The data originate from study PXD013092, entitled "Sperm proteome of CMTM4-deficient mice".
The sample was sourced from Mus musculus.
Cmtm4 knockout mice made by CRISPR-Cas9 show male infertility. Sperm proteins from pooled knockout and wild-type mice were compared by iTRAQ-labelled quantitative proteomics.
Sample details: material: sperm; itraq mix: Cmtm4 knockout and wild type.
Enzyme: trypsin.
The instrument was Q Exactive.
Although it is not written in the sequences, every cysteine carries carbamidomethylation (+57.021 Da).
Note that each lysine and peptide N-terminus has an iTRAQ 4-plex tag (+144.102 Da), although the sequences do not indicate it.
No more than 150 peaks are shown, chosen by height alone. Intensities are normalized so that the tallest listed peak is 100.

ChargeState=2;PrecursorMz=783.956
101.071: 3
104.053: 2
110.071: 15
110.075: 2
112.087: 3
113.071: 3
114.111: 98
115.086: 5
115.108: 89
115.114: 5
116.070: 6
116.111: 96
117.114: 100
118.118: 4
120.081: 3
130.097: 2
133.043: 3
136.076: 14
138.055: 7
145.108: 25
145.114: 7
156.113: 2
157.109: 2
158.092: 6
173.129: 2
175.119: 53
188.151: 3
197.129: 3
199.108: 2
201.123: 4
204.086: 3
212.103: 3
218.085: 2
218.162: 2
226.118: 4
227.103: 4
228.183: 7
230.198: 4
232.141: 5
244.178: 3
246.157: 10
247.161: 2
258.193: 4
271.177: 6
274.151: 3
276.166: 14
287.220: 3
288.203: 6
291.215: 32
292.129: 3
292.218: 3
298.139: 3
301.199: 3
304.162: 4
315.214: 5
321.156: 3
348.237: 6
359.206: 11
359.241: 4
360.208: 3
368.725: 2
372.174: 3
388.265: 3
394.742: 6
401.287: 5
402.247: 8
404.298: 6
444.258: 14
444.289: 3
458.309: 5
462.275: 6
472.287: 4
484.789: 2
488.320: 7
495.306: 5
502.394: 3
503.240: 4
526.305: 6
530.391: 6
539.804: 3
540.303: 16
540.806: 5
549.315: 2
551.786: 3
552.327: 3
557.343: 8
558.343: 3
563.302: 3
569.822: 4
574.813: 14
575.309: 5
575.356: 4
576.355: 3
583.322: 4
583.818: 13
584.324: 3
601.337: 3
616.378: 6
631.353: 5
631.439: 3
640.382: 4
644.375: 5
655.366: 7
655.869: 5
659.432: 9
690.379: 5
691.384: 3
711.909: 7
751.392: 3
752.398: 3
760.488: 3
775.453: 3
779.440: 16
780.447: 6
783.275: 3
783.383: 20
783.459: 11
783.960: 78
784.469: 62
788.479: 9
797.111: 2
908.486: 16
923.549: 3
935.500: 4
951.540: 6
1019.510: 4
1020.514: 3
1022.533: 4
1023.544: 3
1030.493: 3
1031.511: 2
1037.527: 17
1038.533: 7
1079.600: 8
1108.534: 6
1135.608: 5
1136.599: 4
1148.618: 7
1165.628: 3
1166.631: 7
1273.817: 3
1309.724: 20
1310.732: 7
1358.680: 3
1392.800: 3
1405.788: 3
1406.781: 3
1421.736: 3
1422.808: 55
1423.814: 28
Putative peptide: LKEEYQSLIR
Reliability: 99%
Formula: C65[13C]6H119N17[15N]2O20
Cleavages seen: 9 of 9
Organism: Mus musculus
Observed mass: 1565.897 Da
Order not fixed by the main ion series: none
Fragment annotation: 101.071 -> immonium Q, 112.087 -> immonium R-NH3, 114.111 -> reporter, 115.108 -> reporter, 115.114 -> reporter, 116.111 -> reporter, 117.114 -> reporter, 118.118 -> reporter M+1, 136.076 -> immonium Y, 145.108 -> tag ion, 157.109 -> y1-H2O, 158.092 -> y1-NH3, 173.129 -> int(SL-CO), 175.119 -> y1, 201.123 -> int(SL), 230.198 -> a1, 258.193 -> b1, 271.177 -> y2-NH3, 288.203 -> y2, 292.129 -> int(YQ), 401.287 -> y3, 402.247 -> int(KE), 488.320 -> y4, 502.394 -> a2, 530.391 -> b2, 540.303 -> b6^2, 540.806 -> b6^2 M+1, 574.813 -> b7-H2O^2, 583.818 -> b7^2, 584.324 -> b7^2 M+1, 616.378 -> y5, 631.353 -> b8-H2O^2, 631.439 -> a3, 655.366 -> y9^2, 655.869 -> y9^2 M+1, 659.432 -> b3, 775.453 -> precursor-NH3^2, 779.440 -> y6, 780.447 -> y6 M+1, 783.960 -> precursor^2, 788.479 -> b4, 908.486 -> y7, 923.549 -> a5, 951.540 -> b5, 1019.510 -> y8-H2O, 1020.514 -> y8-H2O M+1, 1037.527 -> y8, 1038.533 -> y8 M+1, 1079.600 -> b6, 1148.618 -> b7-H2O, 1166.631 -> b7, 1309.724 -> y9, 1310.732 -> y9 M+1, 1392.800 -> b9